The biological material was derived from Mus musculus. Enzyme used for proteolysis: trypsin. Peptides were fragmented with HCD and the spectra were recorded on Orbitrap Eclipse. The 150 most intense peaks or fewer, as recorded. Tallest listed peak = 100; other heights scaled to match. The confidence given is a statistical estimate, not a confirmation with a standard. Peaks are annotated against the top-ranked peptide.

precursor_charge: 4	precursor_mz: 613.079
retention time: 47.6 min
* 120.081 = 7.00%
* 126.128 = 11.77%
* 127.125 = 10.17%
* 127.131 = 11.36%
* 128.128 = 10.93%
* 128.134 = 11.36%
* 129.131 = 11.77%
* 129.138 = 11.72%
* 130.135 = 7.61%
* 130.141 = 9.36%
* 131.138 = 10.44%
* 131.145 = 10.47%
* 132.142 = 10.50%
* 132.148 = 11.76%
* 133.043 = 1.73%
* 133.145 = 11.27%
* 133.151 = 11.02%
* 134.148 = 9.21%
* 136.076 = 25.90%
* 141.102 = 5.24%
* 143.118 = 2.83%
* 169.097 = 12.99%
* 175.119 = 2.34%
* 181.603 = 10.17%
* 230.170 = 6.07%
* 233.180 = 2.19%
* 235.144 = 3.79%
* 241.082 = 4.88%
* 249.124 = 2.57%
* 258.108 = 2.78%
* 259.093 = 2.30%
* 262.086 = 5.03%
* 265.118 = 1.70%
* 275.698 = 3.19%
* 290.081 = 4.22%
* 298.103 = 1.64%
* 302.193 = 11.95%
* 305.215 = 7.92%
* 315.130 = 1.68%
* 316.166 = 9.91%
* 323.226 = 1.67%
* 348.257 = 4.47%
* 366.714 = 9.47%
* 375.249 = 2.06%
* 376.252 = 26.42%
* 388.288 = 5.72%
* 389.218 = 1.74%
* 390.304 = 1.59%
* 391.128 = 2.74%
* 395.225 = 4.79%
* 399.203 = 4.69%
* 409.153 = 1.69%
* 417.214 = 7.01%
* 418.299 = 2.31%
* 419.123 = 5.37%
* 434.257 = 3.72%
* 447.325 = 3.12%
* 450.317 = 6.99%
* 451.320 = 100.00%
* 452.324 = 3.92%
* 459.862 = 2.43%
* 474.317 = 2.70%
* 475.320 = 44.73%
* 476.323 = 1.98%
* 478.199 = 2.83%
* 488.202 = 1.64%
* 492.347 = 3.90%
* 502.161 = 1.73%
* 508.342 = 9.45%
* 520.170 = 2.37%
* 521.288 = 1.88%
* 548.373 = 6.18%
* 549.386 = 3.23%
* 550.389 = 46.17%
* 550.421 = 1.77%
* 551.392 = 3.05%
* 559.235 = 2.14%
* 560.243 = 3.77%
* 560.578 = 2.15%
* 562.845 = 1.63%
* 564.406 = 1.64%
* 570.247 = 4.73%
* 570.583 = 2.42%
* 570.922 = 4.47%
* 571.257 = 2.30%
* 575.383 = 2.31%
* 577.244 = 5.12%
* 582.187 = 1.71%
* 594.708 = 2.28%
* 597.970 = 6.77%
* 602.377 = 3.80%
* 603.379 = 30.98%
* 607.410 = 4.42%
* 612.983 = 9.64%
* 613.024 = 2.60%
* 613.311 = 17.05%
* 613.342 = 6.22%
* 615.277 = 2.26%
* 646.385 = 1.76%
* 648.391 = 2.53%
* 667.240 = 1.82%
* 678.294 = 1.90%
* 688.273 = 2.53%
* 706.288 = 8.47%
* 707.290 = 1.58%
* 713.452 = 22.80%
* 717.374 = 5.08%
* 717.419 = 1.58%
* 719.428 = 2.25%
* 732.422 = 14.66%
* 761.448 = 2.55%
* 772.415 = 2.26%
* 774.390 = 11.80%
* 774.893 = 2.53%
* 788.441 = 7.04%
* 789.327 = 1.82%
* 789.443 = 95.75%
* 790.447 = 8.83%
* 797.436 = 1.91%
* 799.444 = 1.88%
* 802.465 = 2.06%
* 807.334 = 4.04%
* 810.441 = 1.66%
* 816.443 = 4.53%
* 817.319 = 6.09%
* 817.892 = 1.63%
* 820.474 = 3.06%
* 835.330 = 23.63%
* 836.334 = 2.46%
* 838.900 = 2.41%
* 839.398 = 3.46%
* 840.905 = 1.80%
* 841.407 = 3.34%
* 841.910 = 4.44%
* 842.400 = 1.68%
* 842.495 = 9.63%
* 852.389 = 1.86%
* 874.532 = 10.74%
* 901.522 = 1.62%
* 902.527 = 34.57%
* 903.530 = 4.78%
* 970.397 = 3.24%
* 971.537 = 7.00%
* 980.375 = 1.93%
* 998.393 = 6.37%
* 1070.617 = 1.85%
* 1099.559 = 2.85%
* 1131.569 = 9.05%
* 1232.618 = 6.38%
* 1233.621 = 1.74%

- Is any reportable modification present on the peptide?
  Yes. Modification(s): a TMTpro tag on the N-terminus, carbamidomethylation on C11 and a TMTpro tag on K16.

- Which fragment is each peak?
  451.320 (y1 +K(+304.21)); 550.389 (y2 +V); 275.698 (y2++); 713.452 (y3 +Y); 842.495 (y4 +E); 971.537 (y5 +E); 1131.569 (y6 +C(+57.02)); 1232.618 (y7 +T); 774.390 (y10++ +PAF); 376.252 (b1 +(+304.21)-A); 475.320 (b2 +V); 603.379 (b3 +Q); 732.422 (b4 +E); 789.443 (b5 +G); 902.527 (b6 +I); 1070.617 (b8 +PA); 772.415 (b5-NH3); 348.257 (a1); 447.325 (a2); 575.383 (a3); 761.448 (a5); 874.532 (a6); 141.102 (int PA-CO); 169.097 (int PA); 241.082 (int EE-H2O); 249.124 (int FT); 258.108 (int QE); 259.093 (int EE); 262.086 (int TC(+57.02)); 290.081 (int C(+57.02)E); 315.130 (int QEG); 316.166 (int PAF); 391.128 (int TC(+57.02)E); 409.153 (int FTC(+57.02)); 417.214 (int PAFT); 419.123 (int C(+57.02)EE); 520.170 (int TC(+57.02)EE); 577.244 (int PAFTC(+57.02)); 582.187 (int C(+57.02)EEY); 706.288 (int PAFTC(+57.02)E); 120.081 (imm F); 133.043 (imm C(cam)); 136.076 (imm Y); 305.215 (cleaved tag); 126.128 (reporter); 127.125 (reporter); 127.131 (reporter); 128.128 (reporter); 128.134 (reporter); 129.131 (reporter); 129.138 (reporter); 130.135 (reporter); 130.141 (reporter); 131.138 (reporter); 131.145 (reporter); 132.142 (reporter); 132.148 (reporter); 133.145 (reporter); 133.151 (reporter); 134.148 (reporter); 452.324 (y1 isotope); 476.323 (b2 isotope); 551.392 (y2 isotope); 707.290 (int PAFTC(+57.02)E isotope); 774.893 (y10++ isotope); 790.447 (b5 isotope); 903.530 (b6 isotope); 1233.621 (y7 isotope)

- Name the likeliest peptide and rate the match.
  (+304.21)-AVQEGIPAFTC(+57.02)EEYVK(+304.21)
How sure: 0.99
Could also be: none

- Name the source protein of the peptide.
  Exosome complex exonuclease RRP44 (Dis3, Q9CSH3), residues 184 to 199.

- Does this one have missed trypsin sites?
  None present.